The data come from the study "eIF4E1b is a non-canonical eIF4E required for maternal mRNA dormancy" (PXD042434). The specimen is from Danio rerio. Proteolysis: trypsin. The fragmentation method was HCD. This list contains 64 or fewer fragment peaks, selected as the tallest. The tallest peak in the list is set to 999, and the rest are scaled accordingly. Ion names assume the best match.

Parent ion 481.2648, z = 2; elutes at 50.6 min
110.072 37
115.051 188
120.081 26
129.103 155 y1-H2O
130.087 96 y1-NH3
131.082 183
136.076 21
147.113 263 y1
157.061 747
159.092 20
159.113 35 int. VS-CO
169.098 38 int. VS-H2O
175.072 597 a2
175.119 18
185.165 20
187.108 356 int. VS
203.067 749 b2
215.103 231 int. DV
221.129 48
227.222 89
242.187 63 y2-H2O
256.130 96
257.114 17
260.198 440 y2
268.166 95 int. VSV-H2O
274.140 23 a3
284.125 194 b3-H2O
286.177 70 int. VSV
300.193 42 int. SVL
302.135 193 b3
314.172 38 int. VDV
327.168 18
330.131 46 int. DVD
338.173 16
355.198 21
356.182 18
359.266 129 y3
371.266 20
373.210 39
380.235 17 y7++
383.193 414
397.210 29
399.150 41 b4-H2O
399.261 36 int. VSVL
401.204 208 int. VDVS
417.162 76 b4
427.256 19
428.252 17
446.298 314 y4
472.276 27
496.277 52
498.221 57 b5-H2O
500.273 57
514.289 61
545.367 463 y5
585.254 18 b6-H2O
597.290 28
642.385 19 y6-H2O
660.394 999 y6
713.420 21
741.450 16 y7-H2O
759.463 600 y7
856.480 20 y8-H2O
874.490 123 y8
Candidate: SDVDVSVLK, 99%
Elemental formula: C41H72N10O16 | Matched intensity: 74% | Bonds covered: 8 of 8 | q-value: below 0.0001 | Protein match: AHNAK nucleoprotein (ahnak, F1QZ50) | Residues whose order the peaks leave open: none